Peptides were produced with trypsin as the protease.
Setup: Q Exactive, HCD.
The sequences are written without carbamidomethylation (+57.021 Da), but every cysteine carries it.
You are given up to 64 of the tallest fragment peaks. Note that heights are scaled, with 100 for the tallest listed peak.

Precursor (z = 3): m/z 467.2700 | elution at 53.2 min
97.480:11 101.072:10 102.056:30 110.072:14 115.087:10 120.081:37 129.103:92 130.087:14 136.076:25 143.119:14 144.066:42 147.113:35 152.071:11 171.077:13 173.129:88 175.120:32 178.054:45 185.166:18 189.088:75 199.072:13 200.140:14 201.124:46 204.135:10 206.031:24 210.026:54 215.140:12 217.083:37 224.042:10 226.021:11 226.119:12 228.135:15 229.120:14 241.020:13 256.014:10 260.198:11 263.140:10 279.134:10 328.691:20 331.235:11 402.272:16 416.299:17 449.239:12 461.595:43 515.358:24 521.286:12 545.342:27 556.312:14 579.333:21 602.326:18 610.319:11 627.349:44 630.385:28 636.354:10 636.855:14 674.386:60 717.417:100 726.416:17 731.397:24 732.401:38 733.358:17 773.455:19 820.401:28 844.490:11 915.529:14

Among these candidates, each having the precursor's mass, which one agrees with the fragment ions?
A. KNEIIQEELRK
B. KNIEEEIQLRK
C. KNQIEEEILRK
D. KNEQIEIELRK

Answer: A
Series b and y, matched ions: 9 for A, 6 for B, 5 for C and 6 for D.

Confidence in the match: 99%
Matched peaks:
- 129.103: y1-H2O
- 674.386: y5
- 627.349: b10 2+
- 461.595: precursor-NH3 3+
- 147.113: y1
- 102.056: imm(E)
- 545.342: y4
- 579.333: y9 2+
- 328.691: y5-H2O 2+
- 416.299: y3
- 726.416: b6
- 130.087: y1-NH3
- 636.855: y10 2+ 13C
- 200.140: y3-NH3 2+
- 915.529: y7
- 226.119: b2-NH3
- 636.354: y10 2+
- 101.072: imm(Q)